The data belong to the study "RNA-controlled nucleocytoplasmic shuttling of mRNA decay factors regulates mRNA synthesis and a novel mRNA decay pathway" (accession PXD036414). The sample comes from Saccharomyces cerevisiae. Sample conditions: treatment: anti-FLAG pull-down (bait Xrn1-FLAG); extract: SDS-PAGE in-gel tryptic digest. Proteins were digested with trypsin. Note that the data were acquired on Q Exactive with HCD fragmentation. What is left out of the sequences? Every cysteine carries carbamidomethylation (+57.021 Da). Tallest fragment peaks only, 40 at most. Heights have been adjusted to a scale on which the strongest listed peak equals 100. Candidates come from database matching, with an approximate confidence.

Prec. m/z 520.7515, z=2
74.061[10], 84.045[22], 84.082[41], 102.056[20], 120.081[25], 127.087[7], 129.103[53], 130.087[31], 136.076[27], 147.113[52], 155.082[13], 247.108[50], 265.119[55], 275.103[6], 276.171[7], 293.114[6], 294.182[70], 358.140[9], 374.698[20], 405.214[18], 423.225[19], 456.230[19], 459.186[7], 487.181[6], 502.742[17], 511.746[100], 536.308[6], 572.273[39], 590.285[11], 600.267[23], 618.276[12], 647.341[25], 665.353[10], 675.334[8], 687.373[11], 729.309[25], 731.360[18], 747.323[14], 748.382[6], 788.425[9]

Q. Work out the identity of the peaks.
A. y1+ 147.113, y2+ 294.182, y3+ 423.225, y6+ 748.382, y6++ 374.698, y7++ 456.230, b2+ 293.114, b5+ 618.276, b6+ 747.323, y1-H2O+ 129.103, y1-NH3+ 130.087, y2-H2O+ 276.171, y3-H2O+ 405.214, y6-NH3+ 731.360, b2-H2O+ 275.103, b5-H2O+ 600.267, b6-H2O+ 729.309, a1+ 102.056, a2+ 265.119, a5+ 590.285, parent-H2O++ 511.746, imm E-H2O 84.045, imm K-NH3 84.082, imm F 120.081, imm Y 136.076

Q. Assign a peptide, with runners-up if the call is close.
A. Q[Deamidated]YPVEEFK (confidence 99%)

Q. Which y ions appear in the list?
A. y1, y2, y3, y6 and y7.

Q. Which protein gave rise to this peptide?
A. Aspartate--tRNA ligase, cytoplasmic (DPS1, P04802), residues 383 to 390.

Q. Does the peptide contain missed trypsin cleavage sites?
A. Missed sites: 0.

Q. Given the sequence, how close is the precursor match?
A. Computed m/z 520.7504, giving +2.1 ppm error.